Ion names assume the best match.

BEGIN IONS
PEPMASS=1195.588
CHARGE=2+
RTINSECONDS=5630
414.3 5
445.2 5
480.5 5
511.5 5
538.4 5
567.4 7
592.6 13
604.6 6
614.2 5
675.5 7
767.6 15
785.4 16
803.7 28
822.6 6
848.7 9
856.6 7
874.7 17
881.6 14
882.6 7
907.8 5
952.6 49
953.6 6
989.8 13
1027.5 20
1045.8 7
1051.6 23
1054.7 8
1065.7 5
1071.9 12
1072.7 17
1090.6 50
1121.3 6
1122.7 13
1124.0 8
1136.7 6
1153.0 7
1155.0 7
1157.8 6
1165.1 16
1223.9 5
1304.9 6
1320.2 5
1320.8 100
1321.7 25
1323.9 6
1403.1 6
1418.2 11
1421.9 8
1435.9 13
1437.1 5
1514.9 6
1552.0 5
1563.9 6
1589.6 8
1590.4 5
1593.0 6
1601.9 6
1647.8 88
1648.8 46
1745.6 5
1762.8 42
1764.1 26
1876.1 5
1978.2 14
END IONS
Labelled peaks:
m/z 604.6: y5
m/z 767.6: y6 +Y
m/z 881.6: y7 +N
m/z 952.6: y8 +A
m/z 1051.6: y9 +V
m/z 1122.7: y10 +A
m/z 1320.8: y12 +PT
m/z 1435.9: y13 +D
m/z 1647.8: y15 +PD
m/z 1762.8: y16 +D
m/z 1876.1: y17 +I
m/z 1045.8: y19++ +IT
m/z 414.3: b3 +EK(carb)I
m/z 822.6: b7-H2O
m/z 1421.9: b13-NH3
m/z 803.7: b15-H2O++
m/z 882.6: y7 iso1
m/z 953.6: y8 iso1
m/z 1437.1: y13 iso1
m/z 1648.8: y15 iso1
Sequence: EK(carb)ITIDPDDPTAVANYAQVMR, toss-up, 50% or (carb)-EKITIDPDDPTAVANYAQVMR, toss-up, 40%
Measured neutral mass: 2389.161 Da

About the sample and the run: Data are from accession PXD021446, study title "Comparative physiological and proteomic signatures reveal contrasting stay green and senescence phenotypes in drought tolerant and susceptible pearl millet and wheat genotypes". The study's record names Triticum aestivum and [Pennisetum] glaucum subsp. monodii. Conditions of this sample: extract: total protein, SDS-PAGE pre-fractionated, in-gel tryptic digest. Digestion: trypsin. Run on LTQ Orbitrap Elite, fragmented with CID. MS2 resolution: low (0.5 m/z tolerance).